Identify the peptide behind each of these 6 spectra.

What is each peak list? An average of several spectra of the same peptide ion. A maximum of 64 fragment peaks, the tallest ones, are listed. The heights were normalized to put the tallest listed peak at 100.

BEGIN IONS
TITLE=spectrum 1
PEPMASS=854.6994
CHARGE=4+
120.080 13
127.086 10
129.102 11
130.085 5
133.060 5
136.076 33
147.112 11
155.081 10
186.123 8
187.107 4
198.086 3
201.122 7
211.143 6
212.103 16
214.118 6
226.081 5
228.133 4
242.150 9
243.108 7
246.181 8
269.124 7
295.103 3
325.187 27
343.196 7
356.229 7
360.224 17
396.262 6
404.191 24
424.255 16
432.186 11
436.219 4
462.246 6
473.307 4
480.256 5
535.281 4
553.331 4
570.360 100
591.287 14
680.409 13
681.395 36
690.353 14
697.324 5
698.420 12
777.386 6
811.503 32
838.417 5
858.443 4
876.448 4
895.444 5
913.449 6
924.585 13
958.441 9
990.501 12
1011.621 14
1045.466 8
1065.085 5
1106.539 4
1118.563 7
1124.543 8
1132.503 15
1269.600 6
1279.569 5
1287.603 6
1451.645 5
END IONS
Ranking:
1. GVGGLGGPGGFGPGGYPGGIHEVSVNQSLLQPLNVK: 90%
Annotated peaks:
imm. F: 120.080
int(GP-CO): 127.086
a2: 129.102
y1-NH3: 130.085
imm. Y: 136.076
y1: 147.112
int(GP): 155.081
a3: 186.123
int(VS): 187.107
int(SL): 201.122
int(PL): 211.143
int(GGP): 212.103
b3: 214.118
int(LN): 228.133
int(LQ): 242.150
int(NQ): 243.108
y2: 246.181
int(GGPG): 269.124
int(PLN): 325.187
y3-NH3: 343.196
y3: 360.224
int(PLNV): 424.255
int(PGGIH): 462.246
y4: 473.307
b7-H2O: 480.256
y5-NH3: 553.331
y5: 570.360
int(PGGIHE): 591.287
y6-NH3: 681.395
y6: 698.420
y7: 811.503
b11-H2O: 838.417
b12-H2O: 895.444
b12: 913.449
y8: 924.585
y9: 1011.621
y20 2+: 1065.085
b15-H2O: 1106.539
b15: 1124.543
b16-H2O: 1269.600
b16: 1287.603

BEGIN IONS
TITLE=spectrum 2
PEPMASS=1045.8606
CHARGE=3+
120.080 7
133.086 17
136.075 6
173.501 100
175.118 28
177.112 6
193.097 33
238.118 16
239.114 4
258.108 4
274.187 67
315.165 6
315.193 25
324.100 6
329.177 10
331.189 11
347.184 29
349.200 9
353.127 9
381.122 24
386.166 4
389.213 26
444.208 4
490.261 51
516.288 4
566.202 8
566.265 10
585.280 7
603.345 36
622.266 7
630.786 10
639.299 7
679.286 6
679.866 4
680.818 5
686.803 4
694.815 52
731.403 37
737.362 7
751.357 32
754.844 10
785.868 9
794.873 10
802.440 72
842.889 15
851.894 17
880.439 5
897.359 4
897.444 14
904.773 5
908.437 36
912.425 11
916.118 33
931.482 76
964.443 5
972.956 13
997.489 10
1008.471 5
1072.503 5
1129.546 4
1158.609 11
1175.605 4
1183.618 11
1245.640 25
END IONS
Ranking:
1. KNRYC(cam)GQLQMIQEQISNLEAQITDVR: 90%
Annotated peaks:
imm. Y: 136.075
y1: 175.118
y2: 274.187
int(ISN): 315.165
int(QIS): 329.177
int(YC(cam)G): 381.122
int(QEQ): 386.166
y3: 389.213
int(SNLE): 444.208
y4: 490.261
b9-NH3 2+: 566.265
y5: 603.345
y12 2+: 679.866
y6: 731.403
y7: 802.440
y8: 931.482
y10: 1158.609
y11: 1245.640

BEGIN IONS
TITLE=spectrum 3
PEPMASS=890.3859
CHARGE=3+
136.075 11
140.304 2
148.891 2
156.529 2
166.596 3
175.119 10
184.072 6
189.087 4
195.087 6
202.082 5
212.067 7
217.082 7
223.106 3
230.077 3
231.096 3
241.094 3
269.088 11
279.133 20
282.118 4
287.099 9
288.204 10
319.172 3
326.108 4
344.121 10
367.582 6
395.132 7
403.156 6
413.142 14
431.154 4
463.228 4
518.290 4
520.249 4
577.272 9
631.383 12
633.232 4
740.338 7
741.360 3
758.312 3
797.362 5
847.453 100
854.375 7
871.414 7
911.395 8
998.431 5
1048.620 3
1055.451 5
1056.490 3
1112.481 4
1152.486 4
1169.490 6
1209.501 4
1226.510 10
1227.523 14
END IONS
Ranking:
1. GGSYGRGSRGGSGGSYGGGGSGGGYGGGSGSR: 90%
Annotated peaks:
imm. Y: 136.075
y1: 175.119
b3-H2O: 184.072
b3: 202.082
y5-H2O 2+: 223.106
y3: 319.172
y5: 463.228
y6: 520.249
y7: 577.272
y8: 740.338
y19-H2O 2+: 758.312
y9: 797.362
y10: 854.375
y11: 911.395
y12: 998.431
y13: 1055.451
y14: 1112.481
y15-NH3: 1152.486
y15: 1169.490
y16-NH3: 1209.501
y16: 1226.510
y16 13C: 1227.523

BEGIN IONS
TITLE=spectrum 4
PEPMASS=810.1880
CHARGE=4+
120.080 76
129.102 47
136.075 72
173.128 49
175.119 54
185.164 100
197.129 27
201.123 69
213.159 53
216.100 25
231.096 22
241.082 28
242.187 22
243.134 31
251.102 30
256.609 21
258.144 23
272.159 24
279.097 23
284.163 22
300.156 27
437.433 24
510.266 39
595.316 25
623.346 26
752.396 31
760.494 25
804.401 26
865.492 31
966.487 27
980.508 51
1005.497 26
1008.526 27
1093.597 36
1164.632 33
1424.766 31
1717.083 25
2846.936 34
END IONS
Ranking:
1. DLARLLRDYQELMNTKLALDLEIATYR: 90%
Annotated peaks:
imm. Y: 136.075
y1: 175.119
a2: 201.123
a3: 272.159
b3: 300.156
y4: 510.266
y5: 623.346
y6: 752.396
y7: 865.492
y8: 980.508
y9: 1093.597
y10: 1164.632

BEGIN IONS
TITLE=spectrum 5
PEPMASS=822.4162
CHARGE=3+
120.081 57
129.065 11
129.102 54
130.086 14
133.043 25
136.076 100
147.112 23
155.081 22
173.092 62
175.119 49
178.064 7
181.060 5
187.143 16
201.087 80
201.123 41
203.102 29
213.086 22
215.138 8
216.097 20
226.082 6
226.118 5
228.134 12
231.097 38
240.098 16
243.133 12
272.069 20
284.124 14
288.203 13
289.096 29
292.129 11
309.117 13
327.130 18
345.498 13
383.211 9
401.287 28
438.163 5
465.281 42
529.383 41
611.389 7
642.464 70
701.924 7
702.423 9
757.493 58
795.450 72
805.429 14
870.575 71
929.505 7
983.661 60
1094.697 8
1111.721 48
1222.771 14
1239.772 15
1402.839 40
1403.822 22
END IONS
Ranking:
1. AETEC(cam)QNTEYQQLLDIKIRL: 99%
Annotated peaks:
imm. C(cam): 133.043
imm. Y: 136.076
a2: 173.092
b2: 201.087
int(ET-CO): 203.102
int(ET-H2O): 213.086
int(NT): 216.097
int(ET): 231.097
b3-H2O: 284.124
y2: 288.203
int(C(cam)Q): 289.096
int(YQ): 292.129
y3: 401.287
y4: 529.383
y10-H2O 2+: 611.389
y5: 642.464
y11 2+: 701.924
y11 2+ 13C: 702.423
y6: 757.493
y7: 870.575
y15-NH3 2+: 929.505
y8: 983.661
y9-NH3: 1094.697
y9: 1111.721
y10: 1239.772
y11: 1402.839
y11 13C: 1403.822

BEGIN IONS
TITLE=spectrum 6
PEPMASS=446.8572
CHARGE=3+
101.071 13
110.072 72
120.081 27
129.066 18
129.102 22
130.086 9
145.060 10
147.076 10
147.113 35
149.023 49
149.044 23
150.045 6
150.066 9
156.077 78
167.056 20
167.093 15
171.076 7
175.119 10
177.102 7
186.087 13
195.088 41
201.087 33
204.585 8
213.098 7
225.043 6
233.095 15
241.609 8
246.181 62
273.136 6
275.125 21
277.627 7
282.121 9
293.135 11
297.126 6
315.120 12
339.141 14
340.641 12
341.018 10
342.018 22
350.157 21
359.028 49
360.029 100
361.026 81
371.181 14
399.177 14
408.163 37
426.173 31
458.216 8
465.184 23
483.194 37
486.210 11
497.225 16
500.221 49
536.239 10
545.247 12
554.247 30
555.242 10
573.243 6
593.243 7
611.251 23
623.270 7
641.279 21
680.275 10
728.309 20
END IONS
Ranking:
1. HGSGSGQSSGFGHH: 99%
Annotated peaks:
imm. Q: 101.071
imm. H: 110.072
imm. F: 120.081
int(GS): 145.060
y1: 156.077
a2: 167.093
int(GQ): 186.087
b2: 195.088
b5-H2O 2+: 204.585
b6-H2O 2+: 233.095
y2-H2O: 275.125
y5 2+: 277.627
b3: 282.121
y2: 293.135
b7-H2O 2+: 297.126
b4: 339.141
b8-H2O 2+: 340.641
y3: 350.157
int(GFGH): 399.177
b5-H2O: 408.163
b5: 426.173
b6-H2O: 465.184
b6: 483.194
y4: 497.225
y5: 554.247
y5 13C: 555.242
b7-H2O: 593.243
b7: 611.251
y6-H2O: 623.270
y6: 641.279
b8-H2O: 680.275
y7: 728.309

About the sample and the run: The sample material stems from Homo sapiens. Fragmentation | HCD.